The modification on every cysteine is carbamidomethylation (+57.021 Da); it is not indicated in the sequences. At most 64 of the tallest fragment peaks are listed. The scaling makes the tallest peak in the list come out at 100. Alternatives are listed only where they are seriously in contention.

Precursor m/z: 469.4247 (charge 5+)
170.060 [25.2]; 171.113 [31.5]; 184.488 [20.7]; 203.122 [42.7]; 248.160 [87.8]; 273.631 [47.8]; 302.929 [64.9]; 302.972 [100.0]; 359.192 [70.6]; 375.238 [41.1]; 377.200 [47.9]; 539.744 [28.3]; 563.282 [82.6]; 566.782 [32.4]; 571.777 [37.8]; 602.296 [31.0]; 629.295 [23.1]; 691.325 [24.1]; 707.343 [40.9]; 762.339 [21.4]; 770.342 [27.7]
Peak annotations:
- y2, 248.160
- y3, 377.200
- y4, 563.282
- b2, 171.113
- y3-H2O, 359.192
- y4-NH3++, 273.631
Candidates, best first: {"AVQNSSRHDGKEVDEGAWETK": "low, 60%", "something unlisted": "low, 40%"}
Neutral mass: 2342.087 Da

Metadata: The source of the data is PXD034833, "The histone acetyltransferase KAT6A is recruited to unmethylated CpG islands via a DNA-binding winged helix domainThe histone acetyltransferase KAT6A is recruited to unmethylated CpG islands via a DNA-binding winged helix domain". The sample was sourced from Homo sapiens. Affinity purification–mass spectrometry to identify interaction partners of the histone acetyltransferase KAT6A. FLAG-HA-tagged wild-type KAT6A, a winged helix WH1 KQ-AA DNA-binding mutant and a FLAG-HA-GFP control were stably expressed in HEK293 cells and immunoprecipitated, in biological triplicates. The sample: strain: HEK293; material: cells; extract: FLAG immunoprecipitation. Proteolytic enzyme: trypsin. These are HCD spectra acquired on Q Exactive HF.